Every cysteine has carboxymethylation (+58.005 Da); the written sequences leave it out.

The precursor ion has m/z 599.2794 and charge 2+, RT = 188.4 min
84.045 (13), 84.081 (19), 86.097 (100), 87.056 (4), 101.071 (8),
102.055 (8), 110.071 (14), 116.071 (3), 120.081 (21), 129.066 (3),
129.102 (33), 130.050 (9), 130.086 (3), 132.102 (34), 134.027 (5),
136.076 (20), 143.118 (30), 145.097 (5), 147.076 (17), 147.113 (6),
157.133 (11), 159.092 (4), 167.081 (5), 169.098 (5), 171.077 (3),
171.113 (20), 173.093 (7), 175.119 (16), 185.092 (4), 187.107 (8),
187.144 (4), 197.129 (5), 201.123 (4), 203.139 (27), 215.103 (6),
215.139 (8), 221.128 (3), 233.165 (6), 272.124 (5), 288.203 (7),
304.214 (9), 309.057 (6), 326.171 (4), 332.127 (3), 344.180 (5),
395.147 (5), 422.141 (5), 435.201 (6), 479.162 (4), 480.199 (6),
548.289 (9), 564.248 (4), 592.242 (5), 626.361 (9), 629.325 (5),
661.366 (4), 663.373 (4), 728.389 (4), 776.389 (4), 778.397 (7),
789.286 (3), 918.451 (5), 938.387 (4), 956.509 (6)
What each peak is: 132.102 y1 +I, 203.139 y2 +A, 171.113 b2 +AV, 332.127 b3 +C, 479.162 b4 +M(+15.99), 592.242 b5 +L, 143.118 a2, 564.248 a5, 422.141 internal-CM(+15.99)L, 86.097 immonium L/I, 87.056 immonium N
Best hit: AVCM(+15.99)LSNTTAI 99%
Mods: oxidation on M4
Calculated mass: 1196.5417 Da
Explained intensity: 37%
Cleavage: one end was not made by the enzyme

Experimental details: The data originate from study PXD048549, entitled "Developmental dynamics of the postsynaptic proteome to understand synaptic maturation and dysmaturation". The study covers Callithrix jacchus and Mus musculus. Proteolytic enzyme: trypsin. MS2 spectra: HCD, acquired on Q Exactive HF-X.